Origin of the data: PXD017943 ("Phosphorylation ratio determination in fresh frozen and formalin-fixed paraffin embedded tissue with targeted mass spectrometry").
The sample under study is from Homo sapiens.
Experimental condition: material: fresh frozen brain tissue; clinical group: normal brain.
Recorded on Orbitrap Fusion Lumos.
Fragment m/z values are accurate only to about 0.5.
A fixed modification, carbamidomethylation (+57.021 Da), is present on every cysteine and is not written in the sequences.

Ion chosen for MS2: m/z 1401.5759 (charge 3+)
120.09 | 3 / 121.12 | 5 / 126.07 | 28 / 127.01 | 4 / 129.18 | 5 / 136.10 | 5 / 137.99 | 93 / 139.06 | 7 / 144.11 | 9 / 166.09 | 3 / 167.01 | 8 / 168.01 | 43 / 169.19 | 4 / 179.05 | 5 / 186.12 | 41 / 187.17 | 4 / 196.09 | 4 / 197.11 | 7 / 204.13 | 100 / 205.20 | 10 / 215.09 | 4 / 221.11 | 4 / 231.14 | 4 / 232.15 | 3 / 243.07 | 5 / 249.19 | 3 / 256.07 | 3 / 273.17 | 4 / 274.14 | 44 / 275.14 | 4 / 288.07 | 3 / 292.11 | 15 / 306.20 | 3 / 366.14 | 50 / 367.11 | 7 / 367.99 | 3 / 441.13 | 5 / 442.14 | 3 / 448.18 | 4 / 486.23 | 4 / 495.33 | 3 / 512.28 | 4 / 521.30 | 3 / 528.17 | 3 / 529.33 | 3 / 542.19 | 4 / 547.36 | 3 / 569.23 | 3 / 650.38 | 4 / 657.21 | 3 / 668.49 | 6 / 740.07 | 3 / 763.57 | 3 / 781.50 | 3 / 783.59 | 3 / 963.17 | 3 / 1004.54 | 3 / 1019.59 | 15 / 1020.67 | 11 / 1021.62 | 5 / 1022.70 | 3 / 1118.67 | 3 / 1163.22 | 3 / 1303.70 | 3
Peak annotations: none
Assignment: unassigned
Precursor neutral mass: 4201.706 Da